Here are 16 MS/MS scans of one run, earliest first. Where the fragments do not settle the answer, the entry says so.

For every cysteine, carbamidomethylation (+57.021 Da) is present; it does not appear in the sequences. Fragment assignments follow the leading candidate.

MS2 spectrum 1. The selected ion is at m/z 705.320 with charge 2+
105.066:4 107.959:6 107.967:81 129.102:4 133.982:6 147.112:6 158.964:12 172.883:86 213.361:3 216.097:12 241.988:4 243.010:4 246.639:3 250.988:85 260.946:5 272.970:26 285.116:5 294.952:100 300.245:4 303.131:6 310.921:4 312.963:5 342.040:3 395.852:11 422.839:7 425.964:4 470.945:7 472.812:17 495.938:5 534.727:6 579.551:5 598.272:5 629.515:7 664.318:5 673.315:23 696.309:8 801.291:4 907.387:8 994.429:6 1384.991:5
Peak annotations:
- y1, 147.112
- y8, 907.387
- y9, 994.429
- b2, 216.097
- b3, 303.131
- y1-H2O, 129.102
- b3-H2O, 285.116
- precursor-CH4SO 2+, 673.315
- precursor-H2O 2+, 696.309
Putative peptide: SQSLSHNSSM[Oxidation]TSK
Confidence: 0.90
Close rivals: none
Intensity explained: 13%

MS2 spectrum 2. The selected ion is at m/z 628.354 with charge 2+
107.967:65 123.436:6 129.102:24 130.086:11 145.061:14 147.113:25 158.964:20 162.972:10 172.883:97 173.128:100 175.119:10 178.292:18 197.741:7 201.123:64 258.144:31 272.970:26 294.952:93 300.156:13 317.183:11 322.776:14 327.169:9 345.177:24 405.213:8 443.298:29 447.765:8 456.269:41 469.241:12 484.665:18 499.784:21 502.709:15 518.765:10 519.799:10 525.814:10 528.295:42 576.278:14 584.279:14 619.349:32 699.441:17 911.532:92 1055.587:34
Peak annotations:
- y1, 147.113
- y4, 443.298
- y8, 911.532
- y8 2+, 456.269
- y9 2+, 499.784
- y10, 1055.587
- y10 2+, 528.295
- b2, 201.123
- b3, 258.144
- b4, 345.177
- y1-H2O, 129.102
- y1-NH3, 130.086
- b4-H2O, 327.169
- a2, 173.128
- a4, 317.183
- precursor-H2O 2+, 619.349
- GS internal, 145.061
- PDQK internal, 469.241
Putative peptide: SLGSPDQKPAKK
Confidence: 0.99
Close rivals: none
Intensity explained: 55%

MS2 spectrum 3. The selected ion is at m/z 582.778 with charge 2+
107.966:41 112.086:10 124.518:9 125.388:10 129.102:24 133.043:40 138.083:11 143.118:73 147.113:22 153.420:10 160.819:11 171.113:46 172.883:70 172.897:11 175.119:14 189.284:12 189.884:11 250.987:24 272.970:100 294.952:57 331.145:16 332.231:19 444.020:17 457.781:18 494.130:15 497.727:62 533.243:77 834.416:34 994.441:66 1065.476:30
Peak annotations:
- y1, 147.113
- y3, 332.231
- y7, 834.416
- y8, 994.441
- y8 2+, 497.727
- y9, 1065.476
- y9 2+, 533.243
- b2, 171.113
- b3, 331.145
- y1-H2O, 129.102
- a2, 143.118
- immonium C(cam), 133.043
Putative peptide: VACDNCLGKK
Confidence: 0.99
Close rivals: none
Intensity explained: 53%

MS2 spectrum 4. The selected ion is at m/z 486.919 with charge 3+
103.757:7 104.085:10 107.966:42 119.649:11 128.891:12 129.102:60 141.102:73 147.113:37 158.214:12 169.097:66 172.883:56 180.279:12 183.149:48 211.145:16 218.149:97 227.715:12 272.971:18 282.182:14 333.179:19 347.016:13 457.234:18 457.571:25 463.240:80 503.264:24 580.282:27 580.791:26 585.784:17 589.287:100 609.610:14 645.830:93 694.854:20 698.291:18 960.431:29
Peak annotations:
- y1, 147.113
- y2, 218.149
- y3, 333.179
- y9 2+, 503.264
- y11 2+, 589.287
- y12 2+, 645.830
- y13 3+, 463.240
- b2, 169.097
- b3, 282.182
- y1-H2O, 129.102
- y11-H2O 2+, 580.282
- a2, 141.102
- PL-CO internal, 183.149
- PL internal, 211.145
Putative peptide: APLGDAEDTKKDAK
Confidence: 0.90
Close rivals: none
Intensity explained: 67%

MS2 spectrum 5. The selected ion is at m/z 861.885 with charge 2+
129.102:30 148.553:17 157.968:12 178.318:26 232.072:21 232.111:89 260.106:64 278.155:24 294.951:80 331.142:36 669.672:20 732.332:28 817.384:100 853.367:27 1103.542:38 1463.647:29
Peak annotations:
- y2, 278.155
- y8, 817.384
- y11, 1103.542
- y14, 1463.647
- y14 2+, 732.332
- b2, 260.106
- b3, 331.142
- y1-H2O, 129.102
- a2, 232.111
- precursor-NH3 2+, 853.367
- AC internal, 232.072
Putative peptide: CVACESAKPGANAEMK
Confidence: 0.90
Close rivals: none
Intensity explained: 76%

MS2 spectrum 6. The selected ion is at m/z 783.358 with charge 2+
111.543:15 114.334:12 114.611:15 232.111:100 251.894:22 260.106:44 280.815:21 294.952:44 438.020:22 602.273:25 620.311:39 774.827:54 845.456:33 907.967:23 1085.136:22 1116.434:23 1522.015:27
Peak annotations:
- y6, 620.311
- y8, 845.456
- b2, 260.106
- a2, 232.111
Putative peptide: CVACETPKPGTSMK
Confidence: 0.60
Close rivals: none

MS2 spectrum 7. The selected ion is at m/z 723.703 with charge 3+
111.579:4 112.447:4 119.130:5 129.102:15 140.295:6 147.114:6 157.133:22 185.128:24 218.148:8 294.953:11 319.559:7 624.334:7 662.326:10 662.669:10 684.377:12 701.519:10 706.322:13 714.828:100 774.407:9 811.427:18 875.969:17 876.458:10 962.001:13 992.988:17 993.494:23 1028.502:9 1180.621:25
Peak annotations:
- y1, 147.114
- y2, 218.148
- y6, 684.377
- y11, 1180.621
- y15 2+, 811.427
- y16 2+, 875.969
- y18 2+, 992.988
- y18 3+, 662.326
- y19 2+, 1028.502
- b2, 185.128
- y1-H2O, 129.102
- y14-NH3 2+, 774.407
- a2, 157.133
- y18 2+ M+1, 993.494
Putative peptide: LASM[Oxidation]EGQQKPSVNVSHLEAK
Confidence: 0.90
Close rivals: none
Intensity explained: 52%

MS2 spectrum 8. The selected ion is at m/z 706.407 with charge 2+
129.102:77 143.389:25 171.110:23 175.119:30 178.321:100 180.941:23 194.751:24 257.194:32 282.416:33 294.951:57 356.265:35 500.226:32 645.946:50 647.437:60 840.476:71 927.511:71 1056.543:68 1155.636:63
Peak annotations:
- y1, 175.119
- y7, 840.476
- y8, 927.511
- y9, 1056.543
- y10, 1155.636
- b2, 257.194
- b3, 356.265
Putative peptide: KKVESPFPPVQR
Confidence: 0.90
Close rivals: none
Intensity explained: 42%

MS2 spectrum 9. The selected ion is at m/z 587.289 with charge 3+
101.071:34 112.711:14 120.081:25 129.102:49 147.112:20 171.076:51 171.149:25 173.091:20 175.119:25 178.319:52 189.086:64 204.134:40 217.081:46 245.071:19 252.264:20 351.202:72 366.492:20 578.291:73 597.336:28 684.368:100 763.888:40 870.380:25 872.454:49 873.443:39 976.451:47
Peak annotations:
- y1, 147.112
- y2, 204.134
- y3, 351.202
- y5, 597.336
- y6, 684.368
- y8, 872.454
- b2, 217.081
- y1-H2O, 129.102
- y11-H2O 2+, 578.291
- a2, 189.086
- TA internal, 173.091
- immonium Q, 101.071
- immonium F, 120.081
Putative peptide: TDQNKETASTSFVFGK
Confidence: 0.90
Close rivals: none
Intensity explained: 62%

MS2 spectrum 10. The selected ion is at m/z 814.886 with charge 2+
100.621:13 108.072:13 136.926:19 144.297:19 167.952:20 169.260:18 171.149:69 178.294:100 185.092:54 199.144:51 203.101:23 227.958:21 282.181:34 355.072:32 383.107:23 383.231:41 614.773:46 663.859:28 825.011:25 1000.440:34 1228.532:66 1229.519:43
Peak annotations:
- y8, 1000.440
- y10, 1228.532
- y10 2+, 614.773
- b2, 199.144
- b3-H2O, 282.181
- b4-H2O, 383.231
- a2, 171.149
- TT-H2O internal, 185.092
- TT internal, 203.101
Putative peptide: VVTTPMDFQTM[Oxidation]QSK
Confidence: 0.60
Close rivals: none

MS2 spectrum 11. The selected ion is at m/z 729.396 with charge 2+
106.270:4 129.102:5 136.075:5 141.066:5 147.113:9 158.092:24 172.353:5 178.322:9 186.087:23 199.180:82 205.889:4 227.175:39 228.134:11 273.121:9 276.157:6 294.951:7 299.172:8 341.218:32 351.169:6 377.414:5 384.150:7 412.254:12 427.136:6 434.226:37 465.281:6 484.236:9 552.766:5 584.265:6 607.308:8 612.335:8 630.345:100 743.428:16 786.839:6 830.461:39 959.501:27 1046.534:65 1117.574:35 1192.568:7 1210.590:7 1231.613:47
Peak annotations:
- y1, 147.113
- y2, 276.157
- y4, 434.226
- y6, 630.345
- y7, 743.428
- y8, 830.461
- y9, 959.501
- y10, 1046.534
- y11, 1117.574
- y12, 1231.613
- b2, 227.175
- b3, 341.218
- b4, 412.254
- y1-H2O, 129.102
- y6-H2O, 612.335
- y12-H2O 2+, 607.308
- a2, 199.180
- NA-CO internal, 158.092
- NA internal, 186.087
- LN internal, 228.134
- NAS internal, 273.121
- LNA internal, 299.172
Putative peptide: LLNASESLPVSAEK
Confidence: 0.99
Close rivals: none
Intensity explained: 85%

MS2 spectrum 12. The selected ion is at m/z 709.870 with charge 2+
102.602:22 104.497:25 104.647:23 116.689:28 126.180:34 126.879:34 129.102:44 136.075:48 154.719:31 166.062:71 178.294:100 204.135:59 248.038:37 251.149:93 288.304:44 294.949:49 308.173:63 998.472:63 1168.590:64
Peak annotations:
- y2, 204.135
- y8, 998.472
- y10, 1168.590
- b2, 251.149
- b3, 308.173
- y1-H2O, 129.102
- immonium Y, 136.075
Putative peptide: LHGLPEEYLYGK
Confidence: 0.90
Close rivals: none
Intensity explained: 47%

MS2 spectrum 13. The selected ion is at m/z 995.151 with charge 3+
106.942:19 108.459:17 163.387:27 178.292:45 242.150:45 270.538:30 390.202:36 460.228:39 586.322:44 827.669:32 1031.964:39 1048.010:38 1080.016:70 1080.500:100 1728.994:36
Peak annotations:
- y4, 390.202
- y6, 586.322
- y19 2+, 1080.016
- b2, 242.150
- y19-CH4SO 2+, 1048.010
Putative peptide: LQNVEQLPPDEIKELCQSEM[Oxidation]PVGADK
Confidence: 0.60
Close rivals: none

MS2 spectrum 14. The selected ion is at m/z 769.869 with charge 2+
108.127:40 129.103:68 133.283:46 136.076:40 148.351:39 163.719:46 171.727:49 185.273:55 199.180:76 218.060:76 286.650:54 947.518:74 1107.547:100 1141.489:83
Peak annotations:
- y9, 947.518
- y10, 1107.547
- b2, 218.060
Putative peptide: GCTICVTGLSSLDR
Confidence: 0.60
Close rivals: none

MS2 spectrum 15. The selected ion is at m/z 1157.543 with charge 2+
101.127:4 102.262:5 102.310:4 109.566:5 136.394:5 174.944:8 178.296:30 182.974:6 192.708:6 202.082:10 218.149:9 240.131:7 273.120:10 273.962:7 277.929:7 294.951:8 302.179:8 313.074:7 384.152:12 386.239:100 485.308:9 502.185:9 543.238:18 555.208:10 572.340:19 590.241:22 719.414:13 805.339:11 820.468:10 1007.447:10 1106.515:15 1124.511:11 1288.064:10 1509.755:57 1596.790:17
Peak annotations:
- y2, 218.149
- y4, 386.239
- y5, 485.308
- y6, 572.340
- y7, 719.414
- y15, 1509.755
- y16, 1596.790
- b6, 590.241
- b8, 805.339
- SN internal, 202.082
- SNA internal, 273.120
- PGSSVD internal, 543.238
Putative peptide: STESNAQSPGSSVDFTFSVPAAK
Confidence: 0.90
Close rivals: none
Intensity explained: 59%

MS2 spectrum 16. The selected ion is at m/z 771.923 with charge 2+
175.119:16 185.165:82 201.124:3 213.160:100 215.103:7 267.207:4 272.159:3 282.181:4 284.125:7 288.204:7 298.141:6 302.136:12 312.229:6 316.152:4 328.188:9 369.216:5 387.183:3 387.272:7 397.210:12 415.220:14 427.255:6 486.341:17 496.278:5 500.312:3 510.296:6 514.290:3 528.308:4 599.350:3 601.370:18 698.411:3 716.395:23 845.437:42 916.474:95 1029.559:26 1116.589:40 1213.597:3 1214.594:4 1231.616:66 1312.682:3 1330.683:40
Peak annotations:
- y1, 175.119
- y2, 288.204
- y3, 387.272
- y4, 486.341
- y5, 601.370
- y6, 716.395
- y7, 845.437
- y8, 916.474
- y9, 1029.559
- y10, 1116.589
- y11, 1231.616
- y12, 1330.683
- b2, 213.160
- b3, 312.229
- b4, 427.255
- b5, 514.290
- b7, 698.411
- y11-H2O, 1213.597
- y11-NH3, 1214.594
- y12-H2O, 1312.682
- b5-H2O, 496.278
- a2, 185.165
- SL internal, 201.124
- VD internal, 215.103
- SLA internal, 272.159
- VDS-H2O internal, 284.125
- DSL-H2O internal, 298.141
- VDS internal, 302.136
- DSL internal, 316.152
- LVD internal, 328.188
- LVDS internal, 415.220
Putative peptide: VLVDSLAEDDVVLR
Confidence: 0.99
Close rivals: none
Intensity explained: 94%

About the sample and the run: The biological source of the sample is Xenopus laevis. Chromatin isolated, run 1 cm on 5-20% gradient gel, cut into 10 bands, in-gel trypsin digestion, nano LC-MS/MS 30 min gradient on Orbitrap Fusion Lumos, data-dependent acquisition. Sample details: material: egg extract replicating chromatin; fraction: band 04. enzyme=trypsin. Tandem mass spectra were obtained on Orbitrap Fusion Lumos.